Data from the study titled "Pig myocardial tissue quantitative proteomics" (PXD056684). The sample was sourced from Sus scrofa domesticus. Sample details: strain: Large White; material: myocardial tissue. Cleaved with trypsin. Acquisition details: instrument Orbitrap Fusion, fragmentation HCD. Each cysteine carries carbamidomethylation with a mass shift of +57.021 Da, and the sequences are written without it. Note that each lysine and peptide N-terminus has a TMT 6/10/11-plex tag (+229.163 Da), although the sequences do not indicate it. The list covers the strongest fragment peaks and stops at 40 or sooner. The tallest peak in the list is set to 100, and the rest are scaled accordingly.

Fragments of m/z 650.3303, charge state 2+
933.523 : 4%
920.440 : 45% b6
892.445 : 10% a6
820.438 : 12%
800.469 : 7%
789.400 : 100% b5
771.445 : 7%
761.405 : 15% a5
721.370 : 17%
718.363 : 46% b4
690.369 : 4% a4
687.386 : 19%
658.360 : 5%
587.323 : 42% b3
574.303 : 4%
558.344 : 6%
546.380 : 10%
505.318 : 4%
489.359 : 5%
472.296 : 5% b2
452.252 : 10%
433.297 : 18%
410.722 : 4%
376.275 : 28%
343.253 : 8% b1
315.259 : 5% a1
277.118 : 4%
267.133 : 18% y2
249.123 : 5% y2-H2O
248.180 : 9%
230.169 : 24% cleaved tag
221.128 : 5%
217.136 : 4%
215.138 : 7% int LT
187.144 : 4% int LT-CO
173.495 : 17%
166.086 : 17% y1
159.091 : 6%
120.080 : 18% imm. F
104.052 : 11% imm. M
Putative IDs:
  IEDMAMLTF - 99%
Precursor error: +0.5 ppm
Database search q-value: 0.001
Measured neutral mass: 1298.646 Da
Cleavage: one end was not made by the enzyme